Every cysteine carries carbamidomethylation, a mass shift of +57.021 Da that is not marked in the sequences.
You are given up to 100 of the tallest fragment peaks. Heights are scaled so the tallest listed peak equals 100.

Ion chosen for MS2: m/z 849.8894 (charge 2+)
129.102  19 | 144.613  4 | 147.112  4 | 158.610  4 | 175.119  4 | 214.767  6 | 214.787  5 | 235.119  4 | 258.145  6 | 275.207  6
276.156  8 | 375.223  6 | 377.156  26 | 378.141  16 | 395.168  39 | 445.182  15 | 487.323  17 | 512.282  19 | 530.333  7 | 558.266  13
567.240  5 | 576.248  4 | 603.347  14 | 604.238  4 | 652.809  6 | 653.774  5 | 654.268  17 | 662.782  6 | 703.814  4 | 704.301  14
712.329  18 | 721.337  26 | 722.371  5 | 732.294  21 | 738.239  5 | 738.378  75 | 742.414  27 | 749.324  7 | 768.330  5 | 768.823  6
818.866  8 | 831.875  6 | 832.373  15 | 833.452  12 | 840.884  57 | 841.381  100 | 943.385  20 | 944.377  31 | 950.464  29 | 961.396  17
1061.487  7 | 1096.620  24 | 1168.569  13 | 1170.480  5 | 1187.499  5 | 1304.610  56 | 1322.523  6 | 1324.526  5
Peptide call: QEHPEQPDPEHVEK [99%]
Chemical formula: C72H107N21O27; Precursor mass error: -0.2 ppm; Matched intensity: 71%; Bonds covered: 8 of 13; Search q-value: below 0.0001; Protein: Glucosidase II subunit alpha (A0A7M6URH4); Location: 175-188; Residues whose order the peaks leave open: Q1-E2, P4-Q6, P7-D8, P9-E10
Identified fragments:
- 129.102: y1-H2O
- 147.112: y1
- 235.119: internal HP
- 258.145: y2-H2O
- 276.156: y2
- 375.223: y3
- 377.156: b3-H2O
- 378.141: b3-NH3
- 395.168: b3
- 512.282: y4
- 567.240: internal PEQPD
- 604.238: b5-NH3
- 652.809: y11++
- 653.774: b11-H2O++
- 654.268: b11-NH3++
- 662.782: b11++
- 721.337: y12++
- 732.294: b6-NH3
- 738.378: y6
- 749.324: b6
- 768.330: b13-NH3++
- 840.884: parent-H2O++
- 841.381: parent-NH3++
- 943.385: b8-H2O
- 944.377: b8-NH3
- 950.464: y8
- 961.396: b8
- 1061.487: y9-NH3
- 1170.480: b10-NH3
- 1187.499: b10
- 1304.610: y11

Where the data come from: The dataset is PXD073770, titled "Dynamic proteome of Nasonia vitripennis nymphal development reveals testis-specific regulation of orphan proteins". Source species: Nasonia vitripennis. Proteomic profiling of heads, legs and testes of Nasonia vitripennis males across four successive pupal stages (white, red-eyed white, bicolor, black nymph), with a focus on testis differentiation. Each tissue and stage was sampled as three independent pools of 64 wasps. Tissues crushed in liquid nitrogen, lysed in PBS with 0.1% SDS and protease inhibitors; 15 µg short-run SDS-PAGE, single band in-gel reduced, alkylated, trypsin-digested; label-free nanoLC-MS/MS on Q Exactive HF. Proteins were digested with trypsin. Spectra were acquired on Q Exactive HF.